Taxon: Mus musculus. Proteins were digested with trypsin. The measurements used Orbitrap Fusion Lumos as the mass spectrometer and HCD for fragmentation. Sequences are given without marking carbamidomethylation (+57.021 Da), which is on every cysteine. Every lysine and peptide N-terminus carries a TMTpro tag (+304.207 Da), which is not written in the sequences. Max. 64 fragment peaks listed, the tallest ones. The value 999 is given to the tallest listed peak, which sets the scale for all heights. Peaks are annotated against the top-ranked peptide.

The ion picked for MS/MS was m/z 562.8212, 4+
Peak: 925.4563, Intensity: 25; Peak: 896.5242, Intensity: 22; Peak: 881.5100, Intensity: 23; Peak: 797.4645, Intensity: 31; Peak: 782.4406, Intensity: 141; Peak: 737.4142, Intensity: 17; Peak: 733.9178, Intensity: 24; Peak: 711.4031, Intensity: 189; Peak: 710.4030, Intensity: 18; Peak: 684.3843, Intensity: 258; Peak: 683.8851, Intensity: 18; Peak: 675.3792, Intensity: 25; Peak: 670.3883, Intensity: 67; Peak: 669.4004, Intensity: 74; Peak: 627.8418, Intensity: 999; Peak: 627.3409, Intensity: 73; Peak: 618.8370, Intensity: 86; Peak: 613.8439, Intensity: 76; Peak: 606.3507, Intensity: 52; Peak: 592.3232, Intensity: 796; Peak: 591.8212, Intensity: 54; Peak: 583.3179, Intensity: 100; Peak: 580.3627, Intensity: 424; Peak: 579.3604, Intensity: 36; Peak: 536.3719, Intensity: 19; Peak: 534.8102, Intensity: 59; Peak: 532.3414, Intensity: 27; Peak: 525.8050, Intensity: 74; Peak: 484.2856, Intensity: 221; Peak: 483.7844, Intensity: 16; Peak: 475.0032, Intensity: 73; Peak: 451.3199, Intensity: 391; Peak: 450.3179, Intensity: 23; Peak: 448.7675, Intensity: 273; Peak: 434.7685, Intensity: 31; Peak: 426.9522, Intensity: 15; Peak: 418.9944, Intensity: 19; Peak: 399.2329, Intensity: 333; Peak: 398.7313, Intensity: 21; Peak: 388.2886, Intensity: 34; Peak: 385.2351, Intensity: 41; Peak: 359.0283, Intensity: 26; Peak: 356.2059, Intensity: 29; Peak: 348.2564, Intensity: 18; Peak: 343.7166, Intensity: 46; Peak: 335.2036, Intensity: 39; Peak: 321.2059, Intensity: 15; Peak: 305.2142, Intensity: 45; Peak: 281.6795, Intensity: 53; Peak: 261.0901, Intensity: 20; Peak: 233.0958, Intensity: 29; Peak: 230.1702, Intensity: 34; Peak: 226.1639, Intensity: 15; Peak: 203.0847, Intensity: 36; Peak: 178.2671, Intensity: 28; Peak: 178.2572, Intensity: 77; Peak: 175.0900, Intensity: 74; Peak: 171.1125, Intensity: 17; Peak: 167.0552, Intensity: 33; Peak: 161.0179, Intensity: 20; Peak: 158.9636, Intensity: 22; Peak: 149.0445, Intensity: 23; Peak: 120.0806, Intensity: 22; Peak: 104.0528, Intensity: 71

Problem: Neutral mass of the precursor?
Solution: By the relation M = (m/z − 1.00728) × 4, M is 2247.256 Da.

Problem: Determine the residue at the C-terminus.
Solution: Lysine, symbol K.

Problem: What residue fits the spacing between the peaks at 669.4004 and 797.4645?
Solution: The peaks are 128.0641 apart, matching glutamine (Q) with residue mass 128.0586.

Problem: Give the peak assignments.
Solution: 451.3199 [y1], 226.1639 [y1++], 580.3627 [y2], 711.4031 [y3], 356.2059 [y3++], 782.4406 [y4], 881.5100 [y5], 532.3414 [b3], 669.4004 [b4], 335.2036 [b4++], 797.4645 [b5], 399.2329 [b5++], 896.5242 [b6], 448.7675 [b6++], 484.2856 [b7++], 534.8102 [b8++], 592.3232 [b9++], 627.8418 [b10++], 684.3843 [b11++], 733.9178 [b12++], 281.6795 [y2-H2O++], 525.8050 [b8-H2O++], 583.3179 [b9-H2O++], 618.8370 [b10-H2O++], 675.3792 [b11-H2O++], 171.1125 [int LG], 175.0900 [int AM-CO], 203.0847 [int AM], 233.0958 [int ME-CO], 261.0901 [int ME], 104.0528 [imm M], 305.2142 [cleaved tag]

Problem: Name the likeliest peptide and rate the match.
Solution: GLGHQVATDALVAMEK
Match probability: 0.99
Competing matches: none in contention